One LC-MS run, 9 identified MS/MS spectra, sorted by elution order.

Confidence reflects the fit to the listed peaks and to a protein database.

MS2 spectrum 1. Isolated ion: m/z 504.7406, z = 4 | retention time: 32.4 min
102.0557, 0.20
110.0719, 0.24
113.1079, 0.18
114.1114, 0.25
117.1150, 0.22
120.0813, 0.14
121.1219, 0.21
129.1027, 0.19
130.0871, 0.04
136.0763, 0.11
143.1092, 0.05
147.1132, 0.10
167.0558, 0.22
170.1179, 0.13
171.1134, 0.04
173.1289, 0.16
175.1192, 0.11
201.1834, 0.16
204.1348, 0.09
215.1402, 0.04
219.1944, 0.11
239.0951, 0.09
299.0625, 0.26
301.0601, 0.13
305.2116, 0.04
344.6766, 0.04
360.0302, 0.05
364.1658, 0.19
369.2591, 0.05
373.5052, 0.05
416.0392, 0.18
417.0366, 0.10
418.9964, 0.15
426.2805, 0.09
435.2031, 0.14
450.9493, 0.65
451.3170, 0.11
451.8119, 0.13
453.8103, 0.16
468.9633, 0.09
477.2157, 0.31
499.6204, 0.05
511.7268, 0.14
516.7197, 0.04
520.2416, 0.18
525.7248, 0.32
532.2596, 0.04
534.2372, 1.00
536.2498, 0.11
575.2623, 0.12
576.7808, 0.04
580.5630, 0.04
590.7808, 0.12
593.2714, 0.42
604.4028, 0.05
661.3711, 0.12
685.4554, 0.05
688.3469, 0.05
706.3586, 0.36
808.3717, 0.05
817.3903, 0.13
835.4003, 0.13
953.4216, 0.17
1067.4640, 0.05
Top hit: TGVHHYSGNNIELGTAC(cam)GK selected as M+1
How sure: 0.90
Could also be: none found
Modified residues: carbamidomethylation on C17
Order not fixed by the main ion series: T1-H5, Y6-N9
Peak identities: imm(E) (102.0557), imm(H) (110.0719), y1-H2O (129.1027), y1-NH3 (130.0871), imm(Y) (136.0763), y1 (147.1132), int(LG) (171.1134), y2 (204.1348), y7-H2O++ (344.6766), y3 (364.1658), y4 (435.2031), b9++ (477.2157), b10-NH3++ (525.7248), b5 (532.2596), b10++ (534.2372), y5 (536.2498), y6-H2O (575.2623), b11++ (590.7808), y6 (593.2714), y7-H2O (688.3469), y7 (706.3586), y8-H2O (817.3903), y8 (835.4003), b9 (953.4216), b10 (1067.4640)

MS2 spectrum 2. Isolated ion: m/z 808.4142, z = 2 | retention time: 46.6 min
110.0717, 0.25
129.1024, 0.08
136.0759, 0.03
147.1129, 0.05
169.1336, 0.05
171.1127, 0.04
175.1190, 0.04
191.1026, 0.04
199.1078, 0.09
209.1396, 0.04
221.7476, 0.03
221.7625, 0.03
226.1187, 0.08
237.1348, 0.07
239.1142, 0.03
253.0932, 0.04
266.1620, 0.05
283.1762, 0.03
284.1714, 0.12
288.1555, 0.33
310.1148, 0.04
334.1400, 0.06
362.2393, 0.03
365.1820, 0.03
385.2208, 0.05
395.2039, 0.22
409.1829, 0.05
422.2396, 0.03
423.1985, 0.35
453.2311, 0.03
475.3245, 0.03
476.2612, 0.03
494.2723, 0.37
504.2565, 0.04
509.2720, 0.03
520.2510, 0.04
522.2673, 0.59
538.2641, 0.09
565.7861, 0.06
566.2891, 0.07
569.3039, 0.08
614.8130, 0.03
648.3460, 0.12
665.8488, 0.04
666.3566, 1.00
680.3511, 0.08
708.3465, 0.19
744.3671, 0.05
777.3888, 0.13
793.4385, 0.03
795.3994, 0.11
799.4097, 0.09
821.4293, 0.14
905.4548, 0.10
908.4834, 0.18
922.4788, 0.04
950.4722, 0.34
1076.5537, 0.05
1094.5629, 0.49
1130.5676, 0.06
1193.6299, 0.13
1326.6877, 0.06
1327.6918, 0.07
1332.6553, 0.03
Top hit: LGDHVWLEPPSTHK
How sure: 0.99
Could also be: none found
Modified residues: none
Order not fixed by the main ion series: L1-G2, P10-S11
Peak identities: imm(H) (110.0717), y1-H2O (129.1024), y1 (147.1129), b2 (171.1127), int(HV-CO) (209.1396), int(HV) (237.1348), int(TH) (239.1142), int(DH) (253.0932), y2-H2O (266.1620), y2 (284.1714), int(GDH) (310.1148), y3 (385.2208), a4 (395.2039), int(GDHV) (409.1829), b4 (423.1985), a5 (494.2723), b5-H2O (504.2565), int(PPSTH) (520.2510), b5 (522.2673), y5 (569.3039), y6-H2O (648.3460), y11++ (665.8488), y6 (666.3566), a6 (680.3511), b6 (708.3465), y7-H2O (777.3888), a7 (793.4385), y7 (795.3994), p-H2O++ (799.4097), b7 (821.4293), y8 (908.4834), a8 (922.4788), b8 (950.4722), y9-H2O (1076.5537), y9 (1094.5629), y10 (1193.6299), b12 (1332.6553)

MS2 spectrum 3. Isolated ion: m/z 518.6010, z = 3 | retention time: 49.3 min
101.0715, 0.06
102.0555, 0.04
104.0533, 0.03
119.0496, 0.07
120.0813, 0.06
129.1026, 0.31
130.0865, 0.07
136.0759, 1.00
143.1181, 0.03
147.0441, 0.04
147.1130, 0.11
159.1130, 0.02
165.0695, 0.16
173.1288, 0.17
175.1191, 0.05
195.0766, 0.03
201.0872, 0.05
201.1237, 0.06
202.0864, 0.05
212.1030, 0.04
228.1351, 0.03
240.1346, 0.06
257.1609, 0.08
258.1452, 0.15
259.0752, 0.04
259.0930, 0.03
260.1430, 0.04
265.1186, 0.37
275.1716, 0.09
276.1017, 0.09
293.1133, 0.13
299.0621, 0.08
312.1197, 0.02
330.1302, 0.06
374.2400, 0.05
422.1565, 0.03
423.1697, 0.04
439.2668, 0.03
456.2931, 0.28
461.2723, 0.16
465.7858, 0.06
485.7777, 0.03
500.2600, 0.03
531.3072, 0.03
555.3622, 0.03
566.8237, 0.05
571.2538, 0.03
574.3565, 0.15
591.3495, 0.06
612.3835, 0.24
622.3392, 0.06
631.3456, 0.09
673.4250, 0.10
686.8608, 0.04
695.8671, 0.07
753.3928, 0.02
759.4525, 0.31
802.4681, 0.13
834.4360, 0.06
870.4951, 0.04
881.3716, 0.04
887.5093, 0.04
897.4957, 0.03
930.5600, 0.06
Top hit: YEEAMKEVLSVQK
How sure: 0.99
Could also be: none found
Modified residues: none
Order not fixed by the main ion series: none
Peak identities: imm(Q) (101.0715), imm(E) (102.0555), imm(M) (104.0533), y1-H2O (129.1026), y1-NH3 (130.0865), imm(Y) (136.0759), y1 (147.1130), int(LS-CO) (173.1288), int(EA) (201.0872), int(LS) (201.1237), int(VQ) (228.1351), y2-H2O (257.1609), y2-NH3 (258.1452), int(EE) (259.0930), int(MK) (260.1430), a2 (265.1186), y2 (275.1716), b2 (293.1133), int(EEA-H2O) (312.1197), int(EEA) (330.1302), y3 (374.2400), b3 (422.1565), y4 (461.2723), y8++ (465.7858), y9++ (531.3072), y10++ (566.8237), y5 (574.3565), y11-H2O++ (622.3392), y11++ (631.3456), y6 (673.4250), y12-H2O++ (686.8608), y12++ (695.8671), y7 (802.4681), b7 (881.3716), y8 (930.5600)

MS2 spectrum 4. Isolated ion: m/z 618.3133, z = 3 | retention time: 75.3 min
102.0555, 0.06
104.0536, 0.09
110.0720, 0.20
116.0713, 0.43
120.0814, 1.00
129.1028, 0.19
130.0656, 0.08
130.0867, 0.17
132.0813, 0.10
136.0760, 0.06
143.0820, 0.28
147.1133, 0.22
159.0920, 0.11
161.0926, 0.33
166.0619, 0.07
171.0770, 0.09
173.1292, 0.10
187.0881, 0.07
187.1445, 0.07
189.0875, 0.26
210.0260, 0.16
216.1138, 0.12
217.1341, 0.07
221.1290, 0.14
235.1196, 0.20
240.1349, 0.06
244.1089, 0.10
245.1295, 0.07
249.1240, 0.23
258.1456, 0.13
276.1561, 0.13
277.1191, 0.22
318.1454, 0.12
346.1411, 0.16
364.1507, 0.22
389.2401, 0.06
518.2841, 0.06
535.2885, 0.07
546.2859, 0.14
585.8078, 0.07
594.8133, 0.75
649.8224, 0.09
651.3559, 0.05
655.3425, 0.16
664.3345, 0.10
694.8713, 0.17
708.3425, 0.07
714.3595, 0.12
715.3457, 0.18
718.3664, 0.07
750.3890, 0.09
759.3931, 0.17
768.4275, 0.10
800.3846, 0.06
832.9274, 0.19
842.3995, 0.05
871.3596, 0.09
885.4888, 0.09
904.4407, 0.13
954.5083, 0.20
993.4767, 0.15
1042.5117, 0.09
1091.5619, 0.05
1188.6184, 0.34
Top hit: STFESIPHWIHEIEK
How sure: 0.99
Could also be: none found
Modified residues: none
Order not fixed by the main ion series: S1-T2
Peak identities: imm(E) (102.0555), imm(H) (110.0720), imm(F) (120.0814), y1-H2O (129.1028), y1-NH3 (130.0867), y1 (147.1133), imm(W) (159.0920), a2 (161.0926), b2-H2O (171.0770), b2 (189.0875), int(TF-CO) (221.1290), int(PH) (235.1196), int(TF) (249.1240), y2-H2O (258.1456), y2 (276.1561), int(FE) (277.1191), b3-H2O (318.1454), int(FES-H2O) (346.1411), int(FES) (364.1507), y3 (389.2401), y4 (518.2841), y8++ (546.2859), y9-H2O++ (585.8078), y9++ (594.8133), y10++ (651.3559), y5 (655.3425), y11++ (694.8713), y12-H2O++ (750.3890), y12++ (759.3931), y6 (768.4275), int(PHWIHE) (800.3846), y13++ (832.9274), y7 (954.5083), y8 (1091.5619), y9 (1188.6184)

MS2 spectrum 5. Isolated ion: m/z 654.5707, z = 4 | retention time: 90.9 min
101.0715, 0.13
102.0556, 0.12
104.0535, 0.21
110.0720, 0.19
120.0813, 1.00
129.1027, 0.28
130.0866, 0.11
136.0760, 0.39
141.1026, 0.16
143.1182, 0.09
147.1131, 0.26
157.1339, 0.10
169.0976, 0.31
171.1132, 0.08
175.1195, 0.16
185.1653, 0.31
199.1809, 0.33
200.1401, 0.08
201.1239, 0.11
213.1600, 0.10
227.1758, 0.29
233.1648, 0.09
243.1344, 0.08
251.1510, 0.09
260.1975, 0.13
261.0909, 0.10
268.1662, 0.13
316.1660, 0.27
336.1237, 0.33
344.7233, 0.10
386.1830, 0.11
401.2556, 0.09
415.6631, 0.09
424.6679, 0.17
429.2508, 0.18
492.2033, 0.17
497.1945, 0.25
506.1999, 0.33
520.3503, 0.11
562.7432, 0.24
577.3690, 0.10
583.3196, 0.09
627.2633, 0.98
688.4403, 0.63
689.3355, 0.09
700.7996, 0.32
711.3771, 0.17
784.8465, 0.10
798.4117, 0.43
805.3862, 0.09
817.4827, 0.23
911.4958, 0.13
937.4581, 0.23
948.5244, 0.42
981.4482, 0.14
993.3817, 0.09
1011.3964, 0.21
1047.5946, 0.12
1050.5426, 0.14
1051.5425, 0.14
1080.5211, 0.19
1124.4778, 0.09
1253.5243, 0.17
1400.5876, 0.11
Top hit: HQHEDNSYIEFPAVMEPAFIIK
How sure: 0.99
Could also be: none found
Modified residues: none
Order not fixed by the main ion series: H1-S7, P12-A13, P17-A18, F19-I20
Peak identities: imm(Q) (101.0715), imm(E) (102.0556), imm(M) (104.0535), imm(H) (110.0720), imm(F) (120.0813), y1-H2O (129.1027), y1-NH3 (130.0866), imm(Y) (136.0760), int(PA-CO) (141.1026), int(AV-CO) (143.1182), y1 (147.1131), int(PA) (169.0976), int(AV) (171.1132), int(II-CO) (199.1809), int(II) (227.1758), int(IE) (243.1344), y2 (260.1975), int(ME) (261.0909), int(PAV) (268.1662), int(FPA) (316.1660), y6++ (344.7233), b7-H2O++ (415.6631), b7++ (424.6679), int(PAFI) (429.2508), b8-H2O++ (497.1945), b8++ (506.1999), y4 (520.3503), b9++ (562.7432), b10++ (627.2633), y6 (688.4403), b11++ (700.7996), b13++ (784.8465), y7 (817.4827), y8 (948.5244), b8-H2O (993.3817), b8 (1011.3964), y9 (1047.5946), b9 (1124.4778), b10 (1253.5243), b11 (1400.5876)

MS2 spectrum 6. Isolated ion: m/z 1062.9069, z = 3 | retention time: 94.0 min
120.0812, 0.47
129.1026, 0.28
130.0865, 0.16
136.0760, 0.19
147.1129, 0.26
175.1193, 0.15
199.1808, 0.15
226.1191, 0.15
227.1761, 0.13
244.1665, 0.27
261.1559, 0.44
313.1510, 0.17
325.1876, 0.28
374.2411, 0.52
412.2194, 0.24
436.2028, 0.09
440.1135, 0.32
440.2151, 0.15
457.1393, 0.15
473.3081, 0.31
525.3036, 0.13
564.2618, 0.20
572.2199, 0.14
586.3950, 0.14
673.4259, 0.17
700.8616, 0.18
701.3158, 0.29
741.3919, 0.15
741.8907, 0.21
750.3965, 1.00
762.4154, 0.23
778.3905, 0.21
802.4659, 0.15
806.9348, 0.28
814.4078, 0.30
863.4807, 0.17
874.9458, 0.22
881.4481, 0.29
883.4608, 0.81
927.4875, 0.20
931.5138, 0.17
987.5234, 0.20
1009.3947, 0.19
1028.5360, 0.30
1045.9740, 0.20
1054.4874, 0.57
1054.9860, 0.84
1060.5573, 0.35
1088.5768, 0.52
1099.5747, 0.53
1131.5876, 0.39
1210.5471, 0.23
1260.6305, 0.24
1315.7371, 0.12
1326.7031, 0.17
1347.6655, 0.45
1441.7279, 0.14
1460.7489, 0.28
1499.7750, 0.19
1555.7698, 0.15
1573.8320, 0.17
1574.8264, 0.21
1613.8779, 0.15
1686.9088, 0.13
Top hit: IYSLREPQTPTNVIILSEAEEESLVLNK selected as M+1
How sure: 0.90
Could also be: none found
Modified residues: none
Order not fixed by the main ion series: I1-E6, P7-Q8, P10-N12
Peak identities: y1-H2O (129.1026), y1-NH3 (130.0865), imm(Y) (136.0760), y1 (147.1129), int(II-CO) (199.1808), int(PQ) (226.1191), int(II) (227.1761), y2 (261.1559), int(PTN) (313.1510), y3 (374.2411), int(PTNV) (412.2194), y4 (473.3081), int(PTNVI) (525.3036), y5 (586.3950), y6 (673.4259), b12++ (700.8616), b13-H2O++ (741.3919), b13-NH3++ (741.8907), b13++ (750.3965), b6 (762.4154), y7 (802.4659), b14++ (806.9348), b15++ (863.4807), y8 (931.5138), b8 (987.5234), y9 (1060.5573), b9 (1088.5768), y10 (1131.5876), y11 (1260.6305), y12 (1347.6655), y13 (1460.7489), b13 (1499.7750), y14 (1573.8320), y14 iso1 (1574.8264), y15 (1686.9088)

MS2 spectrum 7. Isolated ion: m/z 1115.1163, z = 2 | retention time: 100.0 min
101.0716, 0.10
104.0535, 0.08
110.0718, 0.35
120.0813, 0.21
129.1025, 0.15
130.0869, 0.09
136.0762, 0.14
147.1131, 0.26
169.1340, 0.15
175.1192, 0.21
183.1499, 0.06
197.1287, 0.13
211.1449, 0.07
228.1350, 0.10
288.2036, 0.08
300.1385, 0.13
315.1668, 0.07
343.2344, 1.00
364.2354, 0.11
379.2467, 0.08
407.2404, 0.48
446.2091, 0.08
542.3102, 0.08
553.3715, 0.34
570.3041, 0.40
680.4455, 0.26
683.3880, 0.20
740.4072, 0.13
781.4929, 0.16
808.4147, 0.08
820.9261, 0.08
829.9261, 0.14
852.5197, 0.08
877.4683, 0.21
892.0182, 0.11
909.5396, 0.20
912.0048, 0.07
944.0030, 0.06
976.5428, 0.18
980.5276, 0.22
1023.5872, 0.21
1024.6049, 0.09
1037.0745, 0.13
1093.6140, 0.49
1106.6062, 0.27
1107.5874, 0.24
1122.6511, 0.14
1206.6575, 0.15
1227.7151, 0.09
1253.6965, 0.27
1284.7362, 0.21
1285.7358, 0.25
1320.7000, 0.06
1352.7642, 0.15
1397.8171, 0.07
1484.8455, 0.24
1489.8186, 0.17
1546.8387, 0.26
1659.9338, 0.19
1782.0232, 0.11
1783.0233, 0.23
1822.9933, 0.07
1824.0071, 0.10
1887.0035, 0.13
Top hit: (carb)-LLHYLGHVMVNGPTTPIPVK
How sure: 0.99
Could also be: none found
Modified residues: carbamylation on the N-terminus
Order not fixed by the main ion series: P13-T15, P16-I17, P18-V19
Peak identities: imm(M) (104.0535), imm(H) (110.0718), a1 (129.1025), y1-NH3 (130.0869), imm(Y) (136.0762), y1 (147.1131), int(PV-CO) (169.1340), int(PI-CO) (183.1499), int(PV) (197.1287), int(PI) (211.1449), y3 (343.2344), a3 (379.2467), b3 (407.2404), a4 (542.3102), y5 (553.3715), b4 (570.3041), b5 (683.3880), b6 (740.4072), b15-H2O++ (829.9261), y8 (852.5197), b7 (877.4683), y9 (909.5396), y17++ (912.0048), b17++ (944.0030), b8 (976.5428), y18++ (980.5276), y10 (1023.5872), y19++ (1037.0745), p-NH3++ (1106.6062), b9 (1107.5874), y11 (1122.6511), b10 (1206.6575), y12 (1253.6965), b11 (1320.7000), y13 (1352.7642), y14 (1489.8186), y15 (1546.8387), y16 (1659.9338), y17 (1822.9933), y17 iso1 (1824.0071), b17 (1887.0035)

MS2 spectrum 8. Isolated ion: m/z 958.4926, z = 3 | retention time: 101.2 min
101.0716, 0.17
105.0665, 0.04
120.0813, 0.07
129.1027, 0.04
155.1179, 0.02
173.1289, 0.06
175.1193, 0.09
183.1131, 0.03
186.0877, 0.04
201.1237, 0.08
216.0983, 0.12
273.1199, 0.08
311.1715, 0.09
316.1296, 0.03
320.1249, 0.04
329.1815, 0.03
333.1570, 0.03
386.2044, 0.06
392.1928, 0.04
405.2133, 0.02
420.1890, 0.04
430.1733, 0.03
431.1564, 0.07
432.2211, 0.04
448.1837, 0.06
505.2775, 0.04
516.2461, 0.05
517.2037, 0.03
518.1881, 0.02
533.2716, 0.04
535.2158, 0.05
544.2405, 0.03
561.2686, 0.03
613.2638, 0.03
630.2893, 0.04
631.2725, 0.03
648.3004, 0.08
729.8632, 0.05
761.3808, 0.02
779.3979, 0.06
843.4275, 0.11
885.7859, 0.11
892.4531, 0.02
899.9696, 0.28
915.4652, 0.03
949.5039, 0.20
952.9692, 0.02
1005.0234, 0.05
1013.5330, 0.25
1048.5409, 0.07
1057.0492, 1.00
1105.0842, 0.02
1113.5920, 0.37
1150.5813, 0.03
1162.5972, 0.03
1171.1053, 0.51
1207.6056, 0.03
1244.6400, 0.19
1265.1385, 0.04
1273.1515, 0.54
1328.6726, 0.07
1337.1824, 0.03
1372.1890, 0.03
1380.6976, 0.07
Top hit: ISQGFDISQVLQVQEELERLEQER
How sure: 0.99
Could also be: none found
Modified residues: none
Order not fixed by the main ion series: Q14-L20, Q22-E23
Peak identities: imm(Q) (101.0716), imm(F) (120.0813), a2 (173.1289), y1 (175.1193), b2-H2O (183.1131), int(QG) (186.0877), b2 (201.1237), int(SQ) (216.0983), int(SQG) (273.1199), b3-H2O (311.1715), int(GFD) (320.1249), b3 (329.1815), int(QGF) (333.1570), b4 (386.2044), int(SQGF) (420.1890), y3 (432.2211), int(QGFD) (448.1837), a5 (505.2775), b5-NH3 (516.2461), b5 (533.2716), y4-NH3 (544.2405), y4 (561.2686), b6-H2O (630.2893), b6-NH3 (631.2725), b6 (648.3004), y11++ (729.8632), b7 (761.3808), y12++ (779.3979), y13++ (843.4275), y14++ (899.9696), y15++ (949.5039), y16-NH3++ (1005.0234), y16++ (1013.5330), y17-NH3++ (1048.5409), y17++ (1057.0492), y18-NH3++ (1105.0842), y18++ (1113.5920), y19-NH3++ (1162.5972), y19++ (1171.1053), y20++ (1244.6400), y21++ (1273.1515), y22-NH3++ (1328.6726), y22++ (1337.1824), y23-NH3++ (1372.1890), y23++ (1380.6976)

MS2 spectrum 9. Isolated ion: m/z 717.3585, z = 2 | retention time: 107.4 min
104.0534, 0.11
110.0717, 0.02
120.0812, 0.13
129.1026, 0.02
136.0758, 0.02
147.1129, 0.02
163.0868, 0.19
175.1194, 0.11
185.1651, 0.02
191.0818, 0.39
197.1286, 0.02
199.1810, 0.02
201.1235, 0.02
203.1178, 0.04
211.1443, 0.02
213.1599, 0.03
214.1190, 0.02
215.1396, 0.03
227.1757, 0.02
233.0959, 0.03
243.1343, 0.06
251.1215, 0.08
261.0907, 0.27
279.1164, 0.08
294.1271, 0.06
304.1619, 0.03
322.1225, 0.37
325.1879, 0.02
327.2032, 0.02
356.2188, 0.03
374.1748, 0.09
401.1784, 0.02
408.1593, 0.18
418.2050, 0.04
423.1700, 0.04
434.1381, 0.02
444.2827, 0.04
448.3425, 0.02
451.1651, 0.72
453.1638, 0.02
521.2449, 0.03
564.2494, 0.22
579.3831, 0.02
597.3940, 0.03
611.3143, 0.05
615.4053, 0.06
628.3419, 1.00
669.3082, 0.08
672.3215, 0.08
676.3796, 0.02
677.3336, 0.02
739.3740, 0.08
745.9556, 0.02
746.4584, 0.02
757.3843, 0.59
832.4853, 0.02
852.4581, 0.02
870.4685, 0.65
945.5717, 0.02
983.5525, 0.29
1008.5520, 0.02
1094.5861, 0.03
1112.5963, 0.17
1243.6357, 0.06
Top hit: (carb)-FMELLEPLNER
How sure: 0.99
Could also be: none found
Modified residues: carbamylation on the N-terminus
Order not fixed by the main ion series: P7-L8
Peak identities: imm(M) (104.0534), imm(F) (120.0812), a1 (163.0868), y1 (175.1194), b1 (191.0818), int(LL-CO) (199.1810), int(PL) (211.1443), int(EL-CO) (215.1396), int(LL) (227.1757), int(ME-CO) (233.0959), int(EL) (243.1343), int(ME) (261.0907), a2 (294.1271), y2 (304.1619), b2 (322.1225), int(PLN) (325.1879), int(ELL) (356.2188), int(MEL) (374.1748), y3-NH3 (401.1784), y3 (418.2050), a3 (423.1700), b3 (451.1651), b4 (564.2494), y5-NH3 (611.3143), y5 (628.3419), b5 (677.3336), y6-H2O (739.3740), y6 (757.3843), y7-H2O (852.4581), y7 (870.4685), y8 (983.5525), y9-H2O (1094.5861), y9 (1112.5963), y10 (1243.6357)

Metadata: In terms of species, the sample is from Homo sapiens. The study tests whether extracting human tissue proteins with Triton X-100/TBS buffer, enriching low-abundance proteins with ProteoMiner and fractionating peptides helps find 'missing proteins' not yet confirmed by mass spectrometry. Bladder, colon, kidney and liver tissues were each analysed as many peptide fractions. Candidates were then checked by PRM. The proteins underwent trypsin digestion. Fragmentation = HCD.